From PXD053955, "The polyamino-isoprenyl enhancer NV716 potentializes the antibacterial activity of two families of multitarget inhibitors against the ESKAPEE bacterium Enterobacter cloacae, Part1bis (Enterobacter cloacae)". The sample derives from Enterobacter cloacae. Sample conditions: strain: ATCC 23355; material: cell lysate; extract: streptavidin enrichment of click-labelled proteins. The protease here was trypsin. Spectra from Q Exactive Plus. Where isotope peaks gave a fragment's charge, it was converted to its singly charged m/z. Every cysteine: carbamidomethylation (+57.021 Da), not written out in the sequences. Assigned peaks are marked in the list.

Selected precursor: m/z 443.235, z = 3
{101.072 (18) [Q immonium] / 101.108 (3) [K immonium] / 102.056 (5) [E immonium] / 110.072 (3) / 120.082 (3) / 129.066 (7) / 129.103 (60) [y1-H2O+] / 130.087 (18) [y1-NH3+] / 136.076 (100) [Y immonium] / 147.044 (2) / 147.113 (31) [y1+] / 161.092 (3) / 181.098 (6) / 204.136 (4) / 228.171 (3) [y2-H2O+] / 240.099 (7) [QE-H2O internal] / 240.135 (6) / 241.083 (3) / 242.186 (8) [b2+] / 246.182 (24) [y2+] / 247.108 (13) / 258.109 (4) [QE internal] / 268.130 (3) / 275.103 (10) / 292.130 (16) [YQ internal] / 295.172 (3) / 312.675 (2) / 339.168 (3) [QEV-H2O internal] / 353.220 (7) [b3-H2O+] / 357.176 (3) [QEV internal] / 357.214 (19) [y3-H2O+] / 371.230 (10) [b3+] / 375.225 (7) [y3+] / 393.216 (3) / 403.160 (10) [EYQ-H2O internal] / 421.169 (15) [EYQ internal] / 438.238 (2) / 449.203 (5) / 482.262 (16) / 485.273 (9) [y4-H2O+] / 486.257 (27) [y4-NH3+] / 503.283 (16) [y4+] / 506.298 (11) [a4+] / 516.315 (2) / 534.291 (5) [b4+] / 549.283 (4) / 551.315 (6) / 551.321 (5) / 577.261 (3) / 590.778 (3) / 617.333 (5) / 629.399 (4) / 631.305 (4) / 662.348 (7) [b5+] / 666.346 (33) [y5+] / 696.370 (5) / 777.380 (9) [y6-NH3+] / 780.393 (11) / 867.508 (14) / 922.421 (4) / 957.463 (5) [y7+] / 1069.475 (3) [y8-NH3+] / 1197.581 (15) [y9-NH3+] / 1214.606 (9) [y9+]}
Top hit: LKEYQYQEVK (99%)
Modifications: none
Theoretical neutral mass: 1326.6820 Da
Matched intensity: 76%
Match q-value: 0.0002
Precursor neutral mass: 1326.683 Da
Residues the ladder does not order: none